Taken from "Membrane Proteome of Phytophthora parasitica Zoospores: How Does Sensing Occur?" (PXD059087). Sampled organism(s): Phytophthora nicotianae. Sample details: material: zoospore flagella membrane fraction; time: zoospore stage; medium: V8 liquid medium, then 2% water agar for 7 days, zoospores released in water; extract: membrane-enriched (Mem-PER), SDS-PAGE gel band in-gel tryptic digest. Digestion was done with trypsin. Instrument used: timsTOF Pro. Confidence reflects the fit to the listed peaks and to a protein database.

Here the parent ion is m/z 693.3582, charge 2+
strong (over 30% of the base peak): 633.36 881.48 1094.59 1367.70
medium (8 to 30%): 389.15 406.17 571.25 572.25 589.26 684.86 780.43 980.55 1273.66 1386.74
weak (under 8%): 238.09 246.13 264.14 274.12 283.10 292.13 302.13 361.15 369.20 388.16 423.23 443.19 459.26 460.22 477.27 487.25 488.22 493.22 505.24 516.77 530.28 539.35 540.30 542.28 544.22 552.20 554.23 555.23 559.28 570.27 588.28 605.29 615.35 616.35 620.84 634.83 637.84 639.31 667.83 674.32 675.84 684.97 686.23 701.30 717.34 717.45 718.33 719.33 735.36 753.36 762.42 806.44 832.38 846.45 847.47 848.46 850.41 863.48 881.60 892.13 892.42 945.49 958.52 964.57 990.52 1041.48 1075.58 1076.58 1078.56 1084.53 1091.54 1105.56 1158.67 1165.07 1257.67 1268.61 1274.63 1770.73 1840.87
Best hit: QYNVTFPLFEK
Match confidence: confident
Other possibilities: -
Mods: none; Calculated mass: 1384.7027 Da; Matched intensity: 54%; Cleavages seen: 8 of 10; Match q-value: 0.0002; Neutral mass: 1384.702 Da; Residues whose order the peaks leave open: F9-K11
Explained peaks:
* 264.14 = a2
* 274.12 = b2-18
* 292.13 = b2
* 388.16 = b3-18
* 389.15 = b3-17
* 406.17 = b3
* 423.23 = y3
* 459.26 = internal-TFPL
* 487.25 = internal-PLFE
* 488.22 = b4-17
* 505.24 = b4
* 588.28 = b5-18
* 589.26 = b5-17
* 615.35 = y5-18
* 633.36 = y5
* 684.86 = prec-17^2
* 735.36 = b6-18
* 753.36 = b6
* 762.42 = y6-18
* 780.43 = y6
* 850.41 = b7
* 863.48 = y7-18
* 881.48 = y7
* 945.49 = b8-18
* 980.55 = y8
* 1076.58 = y9-18
* 1094.59 = y9
* 1257.67 = y10